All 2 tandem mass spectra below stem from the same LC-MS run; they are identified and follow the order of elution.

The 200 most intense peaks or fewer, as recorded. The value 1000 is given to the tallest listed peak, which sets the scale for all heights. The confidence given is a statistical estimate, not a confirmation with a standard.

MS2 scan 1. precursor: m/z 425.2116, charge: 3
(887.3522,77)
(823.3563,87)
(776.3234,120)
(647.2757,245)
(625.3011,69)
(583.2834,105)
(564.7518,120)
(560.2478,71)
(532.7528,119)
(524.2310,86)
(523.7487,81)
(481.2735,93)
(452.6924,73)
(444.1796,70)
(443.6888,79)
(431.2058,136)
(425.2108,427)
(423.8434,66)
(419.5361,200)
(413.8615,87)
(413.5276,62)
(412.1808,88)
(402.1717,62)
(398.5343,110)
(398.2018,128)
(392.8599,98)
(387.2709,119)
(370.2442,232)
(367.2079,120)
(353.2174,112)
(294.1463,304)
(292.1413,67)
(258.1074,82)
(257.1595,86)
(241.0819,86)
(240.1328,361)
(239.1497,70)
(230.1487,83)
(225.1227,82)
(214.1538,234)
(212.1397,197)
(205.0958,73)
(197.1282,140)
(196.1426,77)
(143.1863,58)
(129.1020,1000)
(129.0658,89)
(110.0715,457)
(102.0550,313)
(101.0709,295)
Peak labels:
- 101.0709: imm(Q)
- 102.0550: imm(E)
- 110.0715: imm(H)
- 129.1020: y1-H2O
- 230.1487: y2-CH4SO
- 239.1497: b2-H2O
- 240.1328: b2-NH3
- 257.1595: b2
- 258.1074: internal-QE
- 294.1463: y2
- 353.2174: b3-NH3
- 367.2079: y3-CH4SO
- 370.2442: b3
- 419.5361: parent-NH3(3+)
- 425.2108: parent(3+)
- 431.2058: y3
- 443.6888: y7-H2O(2+)
- 444.1796: y7-NH3(2+)
- 452.6924: y7(2+)
- 481.2735: b4-NH3
- 560.2478: y4
- 564.7518: y9-NH3(2+)
- 583.2834: y5-CH4SO
- 647.2757: y5
- 776.3234: y6
- 887.3522: y7-NH3
Putative peptide: KQIQESEHM(+15.99)K
Conf.: 99%
Modifications: oxidation on M9; Matched intensity: 69%; Source protein: Myosin light chain kinase, smooth muscle (MYLK, Q15746)

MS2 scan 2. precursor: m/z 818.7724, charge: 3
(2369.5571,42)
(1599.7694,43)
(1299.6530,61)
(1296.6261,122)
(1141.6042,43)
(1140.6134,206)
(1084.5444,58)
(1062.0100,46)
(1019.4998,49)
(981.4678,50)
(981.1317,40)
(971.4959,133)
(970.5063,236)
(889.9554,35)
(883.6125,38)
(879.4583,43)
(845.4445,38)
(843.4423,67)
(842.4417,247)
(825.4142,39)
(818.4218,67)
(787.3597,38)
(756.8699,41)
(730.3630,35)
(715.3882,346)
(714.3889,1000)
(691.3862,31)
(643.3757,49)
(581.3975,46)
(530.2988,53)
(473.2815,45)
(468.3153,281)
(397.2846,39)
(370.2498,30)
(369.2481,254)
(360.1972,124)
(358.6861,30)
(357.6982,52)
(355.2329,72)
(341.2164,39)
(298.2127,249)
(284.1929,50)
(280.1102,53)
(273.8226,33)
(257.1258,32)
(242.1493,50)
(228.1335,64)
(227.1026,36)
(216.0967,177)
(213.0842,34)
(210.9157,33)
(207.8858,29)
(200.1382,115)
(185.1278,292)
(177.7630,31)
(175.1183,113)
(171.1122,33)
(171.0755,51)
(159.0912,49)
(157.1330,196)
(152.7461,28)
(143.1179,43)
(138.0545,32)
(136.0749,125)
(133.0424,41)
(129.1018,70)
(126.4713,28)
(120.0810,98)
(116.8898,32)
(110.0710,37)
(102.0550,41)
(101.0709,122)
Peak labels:
- 101.0709: imm(Q)
- 102.0550: imm(E)
- 143.1179: internal-AV-CO
- 157.1330: a2
- 171.1122: internal-AV
- 175.1183: y1
- 185.1278: b2
- 216.0967: internal-QS
- 228.1335: internal-GIG
- 242.1493: internal-LQ
- 257.1258: internal-QQ
- 298.2127: b3
- 357.6982: y7(2+)
- 360.1972: y3
- 369.2481: b4
- 370.2498: b4 13C
- 468.3153: b5
- 473.2815: y4
- 530.2988: y5
- 581.3975: b6
- 714.3889: y7
- 715.3882: y7 13C
- 825.4142: y8-NH3
- 842.4417: y8
- 843.4423: y8 13C
- 970.5063: y9
- 1140.6134: y11
Putative peptide: AIIAVLSTEEQSAGLQQPSGIGQR via the M+1 peak
Conf.: 90%
Modifications: none; Matched intensity: 66%; Source protein: 3'-5' RNA helicase YTHDC2 (YTHDC2, Q9H6S0)

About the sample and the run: The sample was prepared from Homo sapiens. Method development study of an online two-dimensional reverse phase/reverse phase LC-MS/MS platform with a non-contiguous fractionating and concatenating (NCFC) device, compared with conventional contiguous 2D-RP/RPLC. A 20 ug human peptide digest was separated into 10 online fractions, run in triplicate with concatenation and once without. Conditions of this sample: fraction: 01. Cleaved with trypsin. Fragmentation by HCD.